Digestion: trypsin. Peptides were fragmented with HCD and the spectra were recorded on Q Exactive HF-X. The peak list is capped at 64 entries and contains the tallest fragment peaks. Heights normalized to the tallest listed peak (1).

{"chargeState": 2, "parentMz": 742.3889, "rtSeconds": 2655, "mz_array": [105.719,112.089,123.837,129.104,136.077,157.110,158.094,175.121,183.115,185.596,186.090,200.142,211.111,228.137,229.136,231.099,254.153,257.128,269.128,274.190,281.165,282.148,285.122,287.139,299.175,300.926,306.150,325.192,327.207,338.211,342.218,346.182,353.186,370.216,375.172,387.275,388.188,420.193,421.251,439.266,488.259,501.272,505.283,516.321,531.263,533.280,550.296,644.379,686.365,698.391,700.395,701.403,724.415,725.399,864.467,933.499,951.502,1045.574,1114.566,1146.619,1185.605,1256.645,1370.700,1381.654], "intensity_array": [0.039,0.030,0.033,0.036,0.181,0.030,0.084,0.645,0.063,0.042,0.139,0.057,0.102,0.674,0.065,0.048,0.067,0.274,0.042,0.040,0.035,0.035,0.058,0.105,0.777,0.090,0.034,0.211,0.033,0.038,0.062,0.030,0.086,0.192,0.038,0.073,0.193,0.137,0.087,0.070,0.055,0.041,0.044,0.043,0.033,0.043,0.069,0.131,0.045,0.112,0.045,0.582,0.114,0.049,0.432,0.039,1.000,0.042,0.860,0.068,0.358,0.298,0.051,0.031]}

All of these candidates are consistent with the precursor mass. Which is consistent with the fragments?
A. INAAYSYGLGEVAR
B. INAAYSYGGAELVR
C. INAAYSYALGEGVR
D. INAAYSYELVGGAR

Answer: B

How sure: very strong
Matched peaks: imm(R-NH3) = 112.089 | imm(Y) = 136.077 | y1-H2O = 157.110 | y1-NH3 = 158.094 | y1 = 175.121 | int NA = 186.090 | a2 = 200.142 | b2-NH3 = 211.111 | b2 = 228.137 | int NAA = 257.128 | y2 = 274.190 | b3-H2O = 281.165 | b3-NH3 = 282.148 | b3 = 299.175 | int AAY = 306.150 | a4 = 342.218 | b4-NH3 = 353.186 | b4 = 370.216 | y3 = 387.275 | int NAAY = 420.193 | a5 = 505.283 | y4 = 516.321 | b5 = 533.280 | y6 = 644.379 | y7 = 701.403 | y8 = 864.467 | y9-H2O = 933.499 | y9 = 951.502 | y10 = 1114.566 | y11 = 1185.605 | y12 = 1256.645